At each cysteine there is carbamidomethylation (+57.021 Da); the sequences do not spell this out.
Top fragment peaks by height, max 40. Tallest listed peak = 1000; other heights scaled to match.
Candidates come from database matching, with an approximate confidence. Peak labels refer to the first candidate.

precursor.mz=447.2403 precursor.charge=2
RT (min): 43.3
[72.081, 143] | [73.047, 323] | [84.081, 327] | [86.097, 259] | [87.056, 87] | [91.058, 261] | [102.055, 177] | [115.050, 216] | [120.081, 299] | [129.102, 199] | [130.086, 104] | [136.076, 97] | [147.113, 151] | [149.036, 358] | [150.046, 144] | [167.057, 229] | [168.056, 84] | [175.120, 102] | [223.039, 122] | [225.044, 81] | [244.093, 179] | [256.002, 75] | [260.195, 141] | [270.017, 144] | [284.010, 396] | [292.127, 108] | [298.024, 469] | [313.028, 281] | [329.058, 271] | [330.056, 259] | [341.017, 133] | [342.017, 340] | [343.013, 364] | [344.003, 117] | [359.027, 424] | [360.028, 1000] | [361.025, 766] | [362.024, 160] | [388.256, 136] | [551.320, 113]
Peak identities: y1 = 147.11; y2 = 260.20; y4 = 388.26; y5 = 551.32; b2 = 115.05; b3 = 244.09; y1-18 = 129.10; y1-17 = 130.09; a2 = 87.06; imm V = 72.08; imm K-17 = 84.08; imm L/I = 86.10; imm E = 102.06; imm Y = 136.08
Top hit: GGEVYGAIK (firm)
Modified residues: none
Elemental formula: C40H64N10O13
Cleavages seen: 6 of 8
Taxon: Streptococcus pneumoniae
Measured neutral mass: 892.466 Da
Residues the ladder does not order: G6-A7

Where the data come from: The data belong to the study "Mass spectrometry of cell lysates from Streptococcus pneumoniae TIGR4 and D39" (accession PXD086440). Organisms in this study: Streptococcus pneumoniae TIGR4 and Streptococcus pneumoniae D39. Filtered lysates separated on Superdex 75 SEC; fractions 4-5 concentrated (10 kDa cutoff), run on 12% SDS-PAGE, Coomassie-stained bands excised and trypsin-digested; LC-MS/MS on Q Exactive HF. Enzyme used for proteolysis: trypsin. Instrument of acquisition: Q Exactive HF.